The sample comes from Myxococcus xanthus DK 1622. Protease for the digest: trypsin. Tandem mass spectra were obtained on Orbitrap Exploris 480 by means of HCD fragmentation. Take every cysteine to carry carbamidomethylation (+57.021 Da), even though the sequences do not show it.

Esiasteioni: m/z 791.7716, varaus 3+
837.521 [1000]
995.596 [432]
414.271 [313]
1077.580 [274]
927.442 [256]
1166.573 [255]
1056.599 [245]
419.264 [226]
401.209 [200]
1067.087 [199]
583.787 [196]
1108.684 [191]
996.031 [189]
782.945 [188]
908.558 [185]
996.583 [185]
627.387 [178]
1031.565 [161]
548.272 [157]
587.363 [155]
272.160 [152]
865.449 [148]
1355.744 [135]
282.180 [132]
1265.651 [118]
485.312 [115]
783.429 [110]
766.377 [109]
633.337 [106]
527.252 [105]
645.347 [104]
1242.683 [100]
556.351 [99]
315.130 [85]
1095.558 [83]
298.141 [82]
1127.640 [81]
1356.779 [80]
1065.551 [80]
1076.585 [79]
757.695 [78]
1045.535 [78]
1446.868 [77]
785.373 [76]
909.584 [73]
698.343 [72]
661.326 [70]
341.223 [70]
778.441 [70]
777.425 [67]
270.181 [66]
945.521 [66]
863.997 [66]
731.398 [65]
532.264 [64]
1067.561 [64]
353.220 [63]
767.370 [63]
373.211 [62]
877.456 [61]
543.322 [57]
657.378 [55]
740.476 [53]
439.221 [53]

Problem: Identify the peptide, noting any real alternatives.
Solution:
- SLAEPEASAAPAAVISAPIAAAPVAK: 0.99

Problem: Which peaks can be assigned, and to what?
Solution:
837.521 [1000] [y9]
995.596 [432] [y11]
414.271 [313] [y4]
1077.580 [274] [none]
927.442 [256] [b10]
1166.573 [255] [b13]
1056.599 [245] [none]
419.264 [226] [y9 2+]
401.209 [200] [b4]
1067.087 [199] [none]
583.787 [196] [none]
1108.684 [191] [y12]
996.031 [189] [none]
782.945 [188] [none]
908.558 [185] [y10]
996.583 [185] [none]
627.387 [178] [y7]
1031.565 [161] [none]
548.272 [157] [none]
587.363 [155] [none]
272.160 [152] [b3]
865.449 [148] [none]
1355.744 [135] [none]
282.180 [132] [none]
1265.651 [118] [b14]
485.312 [115] [y5]
783.429 [110] [none]
766.377 [109] [none]
633.337 [106] [none]
527.252 [105] [int(PEASAA)]
645.347 [104] [none]
1242.683 [100] [none]
556.351 [99] [y6]
315.130 [85] [none]
1095.558 [83] [b12]
298.141 [82] [int(AEP)]
1127.640 [81] [none]
1356.779 [80] [none]
1065.551 [80] [none]
1076.585 [79] [none]
757.695 [78] [none]
1045.535 [78] [none]
1446.868 [77] [y16]
785.373 [76] [b8]
909.584 [73] [none]
698.343 [72] [b7]
661.326 [70] [none]
341.223 [70] [none]
778.441 [70] [none]
777.425 [67] [none]
270.181 [66] [none]
945.521 [66] [none]
863.997 [66] [none]
731.398 [65] [none]
532.264 [64] [none]
1067.561 [64] [none]
353.220 [63] [int(APIA)]
767.370 [63] [b8-H2O]
373.211 [62] [a4]
877.456 [61] [none]
543.322 [57] [none]
657.378 [55] [none]
740.476 [53] [y8]
439.221 [53] [none]

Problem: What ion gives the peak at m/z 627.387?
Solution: m/z: 627.387 | Ion: y7 | Description: the last 7 residues (AAAPVAK), charge 1+